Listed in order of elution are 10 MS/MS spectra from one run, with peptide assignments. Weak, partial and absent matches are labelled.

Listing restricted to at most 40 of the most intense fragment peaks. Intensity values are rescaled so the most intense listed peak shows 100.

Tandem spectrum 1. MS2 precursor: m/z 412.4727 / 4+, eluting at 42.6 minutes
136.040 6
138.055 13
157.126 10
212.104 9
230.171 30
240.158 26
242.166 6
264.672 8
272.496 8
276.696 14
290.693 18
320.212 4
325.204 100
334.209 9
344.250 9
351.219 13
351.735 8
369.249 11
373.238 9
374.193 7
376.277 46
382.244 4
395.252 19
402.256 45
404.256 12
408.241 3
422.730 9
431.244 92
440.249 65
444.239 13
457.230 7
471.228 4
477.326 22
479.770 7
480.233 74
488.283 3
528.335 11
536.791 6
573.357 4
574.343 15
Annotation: 212.104 int(PN); 230.171 tag ion; 242.166 b(2)++; 290.693 b(3)++; 325.204 b(4)-H3PO4++; 374.193 b(4)++; 376.277 y(1); 431.244 b(6)-H3PO4++; 471.228 b(6)-H2O++; 477.326 y(2); 479.770 b(7)-H3PO4++; 480.233 b(6)++; 536.791 b(8)-H3PO4++; 573.357 y(3)-H2O; 574.343 y(3)-NH3
Likeliest peptide: (+229.16)-RPPS(+79.97)PDPNTK(+229.16) [99%]
PTMs: a TMT 6/10/11-plex tag on the N-terminus, phosphorylation on S4 and a TMT 6/10/11-plex tag on K10; Species: Mus musculus; Precursor neutral mass: 1645.862 Da; Order taken from the database: R1-P2, P5-D6, P7-N8

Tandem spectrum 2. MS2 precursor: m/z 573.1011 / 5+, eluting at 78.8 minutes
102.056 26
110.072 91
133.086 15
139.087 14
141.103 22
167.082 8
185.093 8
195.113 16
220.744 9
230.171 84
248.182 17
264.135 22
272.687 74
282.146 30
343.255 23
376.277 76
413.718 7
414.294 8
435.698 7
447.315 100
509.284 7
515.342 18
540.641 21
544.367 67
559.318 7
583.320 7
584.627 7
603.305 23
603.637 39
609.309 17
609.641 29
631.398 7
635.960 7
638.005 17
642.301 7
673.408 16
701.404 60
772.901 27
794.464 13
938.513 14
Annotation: 102.056 imm. E; 110.072 imm. H; 167.082 int(PS-H2O); 185.093 int(PS); 195.113 int(PP); 230.171 tag ion; 264.135 int(PPS-H2O); 272.687 y(3)++; 282.146 int(PPS); 343.255 b(1); 376.277 y(1); 414.294 b(2); 447.315 y(2); 515.342 b(3); 544.367 y(3); 631.398 y(4); 673.408 a(5); 701.404 b(5); 772.901 b(14)-H3PO4++; 938.513 b(8)-H3PO4
Likeliest peptide: (+229.16)-LATGEPAS(+79.97)PHDSLGHSGLPPSPAK(+229.16) [85%]; else (+229.16)-LATGEPASPHDS(+79.97)LGHSGLPPSPAK(+229.16) [5%]
Same sequence; the site is what is uncertain.
PTMs: a TMT 6/10/11-plex tag on the N-terminus, phosphorylation on S8 and a TMT 6/10/11-plex tag on K24; Species: Mus musculus; Precursor neutral mass: 2860.469 Da; Order taken from the database: G4-E5, P6-P20

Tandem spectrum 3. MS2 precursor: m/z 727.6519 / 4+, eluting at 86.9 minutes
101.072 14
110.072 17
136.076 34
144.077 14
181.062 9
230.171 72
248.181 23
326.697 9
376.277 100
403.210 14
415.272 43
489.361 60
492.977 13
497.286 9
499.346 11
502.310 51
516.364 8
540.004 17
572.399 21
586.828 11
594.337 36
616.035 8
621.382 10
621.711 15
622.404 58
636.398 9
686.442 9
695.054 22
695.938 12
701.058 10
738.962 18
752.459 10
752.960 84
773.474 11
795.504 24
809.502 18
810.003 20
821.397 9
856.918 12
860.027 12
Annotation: 101.072 imm. Q; 230.171 tag ion; 376.277 y(1); 415.272 b(5)+++; 489.361 y(2); 502.310 b(7)+++; 516.364 b(3)++; 540.004 b(8)+++; 572.399 y(3)-CH4SO; 622.404 b(5)++; 636.398 y(3); 686.442 y(4)-CH4SO; 695.938 b(6)++; 752.960 b(7)++; 809.502 b(8)++; 810.003 b(8)++ 13C; 860.027 b(9)++
Likeliest peptide: (+229.16)-K(+229.16)K(+229.16)SPDFNLTGSQS(+79.97)NM(+15.99)LK(+229.16) [60%]; else (+229.16)-K(+229.16)K(+229.16)SPDFNLTGS(+79.97)QSNM(+15.99)LK(+229.16) [35%]
Same sequence; the site is what is uncertain.
Species: Mus musculus; Precursor neutral mass: 2906.578 Da

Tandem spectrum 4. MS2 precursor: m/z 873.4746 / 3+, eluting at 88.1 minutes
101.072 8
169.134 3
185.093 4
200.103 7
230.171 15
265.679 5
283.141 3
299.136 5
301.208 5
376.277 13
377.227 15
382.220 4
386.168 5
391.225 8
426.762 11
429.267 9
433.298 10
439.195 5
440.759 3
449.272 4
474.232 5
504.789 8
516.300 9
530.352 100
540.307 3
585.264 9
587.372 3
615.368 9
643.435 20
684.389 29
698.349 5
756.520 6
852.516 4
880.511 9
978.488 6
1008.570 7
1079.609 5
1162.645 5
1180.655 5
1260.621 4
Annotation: 101.072 imm. Q; 185.093 int(PS); 200.103 int(QA); 230.171 tag ion; 265.679 y(3)++; 299.136 int(PSGG); 301.208 b(1); 376.277 y(1); 386.168 int(PSGGS); 429.267 b(2); 433.298 y(2); 516.300 b(3); 530.352 y(3); 587.372 a(4); 615.368 b(4); 643.435 y(4); 684.389 b(5)-H3PO4; 756.520 y(5); 880.511 b(7)-H3PO4; 978.488 b(7); 1008.570 b(8)-H3PO4; 1079.609 b(9)-H3PO4; 1180.655 b(10)-H3PO4; 1260.621 b(10)-H2O
Likeliest peptide: (+229.16)-AQSVS(+79.97)PVQATPSGGSAQLLPGK(+229.16) [99%]
PTMs: a TMT 6/10/11-plex tag on the N-terminus, phosphorylation on S5 and a TMT 6/10/11-plex tag on K22; Species: Mus musculus; Precursor neutral mass: 2617.402 Da; Order taken from the database: S5-V7, Q8-Q17

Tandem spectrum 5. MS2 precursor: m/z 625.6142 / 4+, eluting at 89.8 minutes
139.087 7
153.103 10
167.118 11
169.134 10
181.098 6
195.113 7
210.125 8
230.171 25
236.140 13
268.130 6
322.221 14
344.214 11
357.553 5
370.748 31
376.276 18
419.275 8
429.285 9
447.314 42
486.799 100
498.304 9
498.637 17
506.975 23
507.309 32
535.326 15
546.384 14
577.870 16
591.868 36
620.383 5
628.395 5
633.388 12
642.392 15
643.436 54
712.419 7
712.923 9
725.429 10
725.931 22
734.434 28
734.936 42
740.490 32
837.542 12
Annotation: 167.118 int(PP-CO); 195.113 int(PP); 230.171 tag ion; 322.221 y(4)++; 344.214 b(1); 370.748 y(5)++; 376.276 y(1); 419.275 y(6)++; 429.285 b(4)++; 447.314 y(2); 486.799 b(5)++; 535.326 b(6)++; 546.384 y(3); 591.868 b(7)++; 633.388 b(8)-H2O++; 642.392 b(8)++; 643.436 y(4); 734.434 b(10)-H3PO4++; 734.936 b(10)-H3PO4++ 13C; 740.490 y(5); 837.542 y(6)
Likeliest peptide: (+229.16)-NVGK(+229.16)DPLTTT(+79.97)PPPPVAK(+229.16) [65%]; else (+229.16)-NVGK(+229.16)DPLTT(+79.97)TPPPPVAK(+229.16) [20%]; else (+229.16)-NVGK(+229.16)DPLT(+79.97)TTPPPPVAK(+229.16) [15%]
Same sequence; the site is what is uncertain.
Species: Mus musculus; Precursor neutral mass: 2498.428 Da

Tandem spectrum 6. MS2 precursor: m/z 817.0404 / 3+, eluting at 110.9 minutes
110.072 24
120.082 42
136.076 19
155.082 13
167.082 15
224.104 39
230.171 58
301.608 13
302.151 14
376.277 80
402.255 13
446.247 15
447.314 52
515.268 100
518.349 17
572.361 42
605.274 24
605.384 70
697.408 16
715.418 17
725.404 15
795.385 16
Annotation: 120.082 imm. F; 136.076 imm. Y; 155.082 int(PG); 230.171 tag ion; 302.151 int(PGF); 376.277 y(1); 446.247 b(2); 447.314 y(2); 515.268 b(3)-H3PO4; 518.349 y(3); 605.384 y(4); 725.404 b(5)-H3PO4
Likeliest peptide: (+229.16)-ESS(+79.97)PLYS(+79.97)PGFSDSTSAAK(+229.16) [65%]; else (+229.16)-ESS(+79.97)PLY(+79.97)SPGFSDSTSAAK(+229.16) [10%]; else (+229.16)-ESS(+79.97)PLYSPGFS(+79.97)DSTSAAK(+229.16) [5%]
Same sequence; the site is what is uncertain.
Precursor neutral mass: 2448.099 Da

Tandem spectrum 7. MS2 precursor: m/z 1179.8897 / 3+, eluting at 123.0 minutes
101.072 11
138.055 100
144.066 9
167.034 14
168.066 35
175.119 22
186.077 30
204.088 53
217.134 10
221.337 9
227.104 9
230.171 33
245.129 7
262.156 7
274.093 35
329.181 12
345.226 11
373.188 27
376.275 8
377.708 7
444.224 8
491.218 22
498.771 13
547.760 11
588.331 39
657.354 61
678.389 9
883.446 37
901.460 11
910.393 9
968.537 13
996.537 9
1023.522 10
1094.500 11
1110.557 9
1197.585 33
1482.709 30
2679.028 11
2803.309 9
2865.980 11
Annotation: 101.072 imm. Q; 175.119 y(1); 217.134 int(PF-CO); 227.104 int(PE); 230.171 tag ion; 245.129 int(PF); 329.181 b(4)-H3PO4++; 345.226 y(3); 373.188 int(PFQ); 377.708 b(5)-H3PO4++; 444.224 int(PFQA); 491.218 b(6)++; 498.771 b(7)-H3PO4++; 547.760 b(7)++; 588.331 b(3); 657.354 b(4)-H3PO4; 678.389 y(6); 883.446 b(6)-H3PO4; 996.537 b(7)-H3PO4; 1023.522 y(10); 1094.500 b(7); 1110.557 y(11); 1197.585 y(12); 1482.709 y(15)
Likeliest peptide: (+229.16)-RSDS(+79.97)PEIPFQAATGSSDGLDSSSSGNSFVGLR [90%]
PTMs: a TMT 6/10/11-plex tag on the N-terminus and phosphorylation on S4; Precursor neutral mass: 3536.647 Da; Order taken from the database: R1-D3, S4-E6, P8-D17, G18-D20, S23-N26, S27-V29, G30-L31

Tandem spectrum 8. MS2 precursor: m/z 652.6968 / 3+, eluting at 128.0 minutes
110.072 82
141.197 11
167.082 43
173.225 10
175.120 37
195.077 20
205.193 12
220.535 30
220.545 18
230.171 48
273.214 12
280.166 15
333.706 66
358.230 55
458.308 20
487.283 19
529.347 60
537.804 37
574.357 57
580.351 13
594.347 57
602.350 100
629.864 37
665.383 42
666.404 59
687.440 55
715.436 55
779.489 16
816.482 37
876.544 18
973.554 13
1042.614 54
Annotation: 110.072 imm. H; 175.120 y(1); 230.171 tag ion; 273.214 a(1); 333.706 y(6)++; 358.230 b(2); 458.308 y(4); 529.347 y(5); 574.357 a(4); 602.350 b(4); 665.383 b(11)-H3PO4++; 666.404 y(6); 687.440 a(5); 715.436 b(5); 779.489 y(7); 816.482 b(6); 876.544 y(8); 1042.614 y(10)-H3PO4
Likeliest peptide: (+229.16)-AGPFLTPS(+79.97)PLHAVALR [99%]
PTMs: a TMT 6/10/11-plex tag on the N-terminus and phosphorylation on S8; Species: Mus musculus; Precursor neutral mass: 1955.069 Da; Order taken from the database: A1-G2, P3-F4, P7-S8, V13-L15

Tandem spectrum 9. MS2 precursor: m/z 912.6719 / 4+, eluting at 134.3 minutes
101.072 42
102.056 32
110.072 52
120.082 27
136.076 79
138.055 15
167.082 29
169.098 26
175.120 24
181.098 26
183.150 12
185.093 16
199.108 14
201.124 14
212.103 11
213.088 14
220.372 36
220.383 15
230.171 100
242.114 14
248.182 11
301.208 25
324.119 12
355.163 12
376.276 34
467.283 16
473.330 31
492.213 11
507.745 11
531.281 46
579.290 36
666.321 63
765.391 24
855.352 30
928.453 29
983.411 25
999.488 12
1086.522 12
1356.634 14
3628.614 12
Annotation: 101.072 imm. Q; 102.056 imm. E; 136.076 imm. Y; 175.120 y(1); 230.171 tag ion; 242.114 int(PSG); 301.208 b(1); 355.163 int(PEQ); 531.281 b(3)-H3PO4; 579.290 y(5); 666.321 y(6); 765.391 y(7); 855.352 b(5); 928.453 y(8); 983.411 b(6); 999.488 y(9); 1086.522 y(10)
Likeliest peptide: (+229.16)-AM(+15.99)T(+79.97)PEQEETASLLSSVTQGM(+15.99)ESAYVSPSGYR [90%]
PTMs: a TMT 6/10/11-plex tag on the N-terminus, oxidation on M2, phosphorylation on T3 and oxidation on M20; Species: Mus musculus; Precursor neutral mass: 3646.658 Da; Order taken from the database: M2-E5, E7-E21, P27-Y30

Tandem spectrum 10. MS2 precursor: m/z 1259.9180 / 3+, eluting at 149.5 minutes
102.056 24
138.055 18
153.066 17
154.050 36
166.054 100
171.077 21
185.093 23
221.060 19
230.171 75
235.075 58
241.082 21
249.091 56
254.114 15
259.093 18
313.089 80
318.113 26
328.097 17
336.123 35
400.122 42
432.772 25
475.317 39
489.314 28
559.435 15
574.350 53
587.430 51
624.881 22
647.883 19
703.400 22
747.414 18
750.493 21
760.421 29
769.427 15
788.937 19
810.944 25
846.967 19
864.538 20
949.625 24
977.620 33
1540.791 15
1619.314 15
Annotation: 102.056 imm. E; 166.054 y(1); 230.171 tag ion; 235.075 int(SM(+15.99)); 241.082 int(EE-H2O); 249.091 y(2)-CH4SO; 259.093 int(EE); 313.089 y(2); 336.123 y(3)-CH4SO; 400.122 y(3); 432.772 b(4)++; 489.314 b(5)++; 559.435 a(1); 574.350 b(7)-H3PO4++; 587.430 b(1); 647.883 b(8)-H3PO4++; 750.493 b(2); 769.427 b(10)-H3PO4++; 864.538 b(4); 949.625 a(5); 977.620 b(5)
Likeliest peptide: (+229.16)-K(+229.16)YGGITS(+79.97)FENTAIEVDREIAEEEEESM(+15.99)M(+15.99) [70%]; else (+229.16)-K(+229.16)YGGIT(+79.97)SFENTAIEVDREIAEEEEESM(+15.99)M(+15.99) [20%]
Same sequence; the site is what is uncertain.
Species: Mus musculus; Precursor neutral mass: 3776.732 Da

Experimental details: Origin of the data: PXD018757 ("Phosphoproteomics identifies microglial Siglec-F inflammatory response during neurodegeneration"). Biological source: Mus musculus. Experimental condition: method: TMT labelled, phosphopeptide enrichment, LC-MS/MS. The proteins had been digested by trypsin. Fragmented using HCD.